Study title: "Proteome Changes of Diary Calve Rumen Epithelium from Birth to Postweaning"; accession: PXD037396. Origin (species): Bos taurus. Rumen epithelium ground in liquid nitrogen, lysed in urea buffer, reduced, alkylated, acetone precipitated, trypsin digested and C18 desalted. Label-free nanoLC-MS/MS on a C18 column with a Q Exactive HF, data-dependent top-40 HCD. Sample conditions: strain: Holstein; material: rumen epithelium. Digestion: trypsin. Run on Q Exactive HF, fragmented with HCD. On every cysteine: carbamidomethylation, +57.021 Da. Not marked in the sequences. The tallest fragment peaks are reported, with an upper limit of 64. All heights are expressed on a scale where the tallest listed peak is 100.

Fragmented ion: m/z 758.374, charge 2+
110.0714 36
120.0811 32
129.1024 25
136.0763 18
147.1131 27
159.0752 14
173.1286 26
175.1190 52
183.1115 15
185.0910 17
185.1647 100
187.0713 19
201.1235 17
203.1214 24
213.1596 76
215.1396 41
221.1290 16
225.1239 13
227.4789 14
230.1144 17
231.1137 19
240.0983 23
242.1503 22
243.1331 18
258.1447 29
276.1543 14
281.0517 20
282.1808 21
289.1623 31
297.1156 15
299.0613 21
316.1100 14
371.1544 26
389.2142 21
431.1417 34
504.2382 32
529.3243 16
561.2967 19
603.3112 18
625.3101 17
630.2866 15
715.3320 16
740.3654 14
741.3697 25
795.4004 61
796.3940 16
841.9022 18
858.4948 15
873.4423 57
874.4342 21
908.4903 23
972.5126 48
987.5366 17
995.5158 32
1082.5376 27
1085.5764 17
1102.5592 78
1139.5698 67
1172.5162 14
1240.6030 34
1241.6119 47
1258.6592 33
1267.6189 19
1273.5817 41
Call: FTQGSSLSFTAVDR
Est. probability: 0.99
Next best: -
PTMs: none; Formula: C66H102N18O23; Monoisotopic mass: 1514.7365 Da; Intensity explained: 21%; Backbone bonds with an ion: 8 of 13; Protein: Inactive tyrosine-protein kinase 7 (PTK7, A0AAA9SE56); Species: Bos taurus; Observed mass: 1514.733 Da; Stretches of unproven order: F1-T2, G4-S5, S8-F9, T10-A11, V12-D13
Assignments: 1139.5698 [y11], 795.4004 [y7], 175.1190 [y1], 995.5158 [y9], 120.0811 [imm. F], 908.4903 [y8], 389.2142 [y3], 1267.6189 [y12], 231.1137 [b2-H2O], 561.2967 [y5], 625.3101 [y12-H2O++], 221.1290 [a2]